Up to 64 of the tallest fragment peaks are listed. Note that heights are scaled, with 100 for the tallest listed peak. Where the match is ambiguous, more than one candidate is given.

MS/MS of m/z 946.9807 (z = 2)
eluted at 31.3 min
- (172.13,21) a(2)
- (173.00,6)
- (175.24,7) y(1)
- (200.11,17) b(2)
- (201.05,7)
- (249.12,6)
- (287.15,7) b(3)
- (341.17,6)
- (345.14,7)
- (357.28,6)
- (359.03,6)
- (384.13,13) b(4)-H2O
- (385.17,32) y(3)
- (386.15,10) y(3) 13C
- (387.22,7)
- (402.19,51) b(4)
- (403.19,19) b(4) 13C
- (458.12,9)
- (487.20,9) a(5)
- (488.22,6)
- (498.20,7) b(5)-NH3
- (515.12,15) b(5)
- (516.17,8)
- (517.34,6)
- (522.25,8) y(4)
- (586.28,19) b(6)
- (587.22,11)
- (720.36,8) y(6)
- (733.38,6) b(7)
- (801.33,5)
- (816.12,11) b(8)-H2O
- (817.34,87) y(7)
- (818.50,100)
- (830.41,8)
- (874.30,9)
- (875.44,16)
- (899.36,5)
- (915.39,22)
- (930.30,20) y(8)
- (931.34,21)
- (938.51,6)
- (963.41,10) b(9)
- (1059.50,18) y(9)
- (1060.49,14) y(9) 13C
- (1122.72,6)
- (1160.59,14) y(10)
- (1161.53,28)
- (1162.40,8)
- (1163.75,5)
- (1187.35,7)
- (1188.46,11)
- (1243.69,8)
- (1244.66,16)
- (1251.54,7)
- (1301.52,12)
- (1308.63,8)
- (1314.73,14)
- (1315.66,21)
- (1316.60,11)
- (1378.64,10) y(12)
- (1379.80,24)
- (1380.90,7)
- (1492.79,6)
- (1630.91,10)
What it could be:
* [Carbamidomethyl]-AASDIAM[Oxidation]TELPPTHPIR, moderate, 70%
Neutral mass: 1891.947 Da

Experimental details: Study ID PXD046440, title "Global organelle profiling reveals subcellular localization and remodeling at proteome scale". Species in the dataset: Homo sapiens and Human coronavirus OC43. Experimental condition: strain: HEK293; material: cells. Digested with trypsin. Mass spectrometer: Orbitrap Fusion Lumos. Fragmentation method: HCD. MS2 resolution: low (0.5 m/z tolerance).